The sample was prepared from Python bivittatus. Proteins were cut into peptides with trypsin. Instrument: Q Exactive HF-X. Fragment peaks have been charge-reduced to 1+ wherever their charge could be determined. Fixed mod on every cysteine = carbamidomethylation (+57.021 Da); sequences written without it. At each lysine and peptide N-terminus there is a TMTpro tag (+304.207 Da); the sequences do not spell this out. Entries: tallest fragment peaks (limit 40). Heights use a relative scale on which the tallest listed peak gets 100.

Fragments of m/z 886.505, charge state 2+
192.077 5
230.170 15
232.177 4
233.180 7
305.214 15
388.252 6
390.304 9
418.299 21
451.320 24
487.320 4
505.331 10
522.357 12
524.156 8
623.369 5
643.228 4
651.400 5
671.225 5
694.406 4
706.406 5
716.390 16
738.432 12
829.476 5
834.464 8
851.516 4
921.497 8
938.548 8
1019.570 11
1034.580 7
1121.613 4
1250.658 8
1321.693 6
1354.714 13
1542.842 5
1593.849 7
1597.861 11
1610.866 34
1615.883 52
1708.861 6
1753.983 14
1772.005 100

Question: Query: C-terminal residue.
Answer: The residue is lysine (K).

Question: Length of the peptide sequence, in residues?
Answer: Number of residues: 11.

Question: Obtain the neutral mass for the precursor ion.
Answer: Multiplying (m/z − 1.00728) by 2 gives a neutral mass of 1770.995 Da.

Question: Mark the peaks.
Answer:
y1 +K	451.320
y2 +A	522.357
y3 +E	651.400
y4 +S	738.432
y5 +L	851.516
y6 +S	938.548
y10	1354.714
b1 +I	418.299
b2 +S	505.331
b4 +SN	706.406
b5 +Q	834.464
b6 +S	921.497
b7 +L	1034.580
b8 +S	1121.613
b9 +E	1250.658
b10 +A	1321.693
b2-H2O	487.320
a1	390.304
precursor	1772.005
cleaved tag	305.214

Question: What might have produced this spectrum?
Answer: ISSNQSLSEAK - high, 99%

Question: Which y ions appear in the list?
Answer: y1, y2, y3, y4, y5, y6 and y10.

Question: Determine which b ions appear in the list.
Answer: b1, b2, b4, b5, b6, b7, b8, b9 and b10.

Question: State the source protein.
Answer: Synaptopodin isoform X1 (SYNPO, A0A9F3QRD2), residues 680 to 690.

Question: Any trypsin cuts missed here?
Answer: Missed cleavages: none.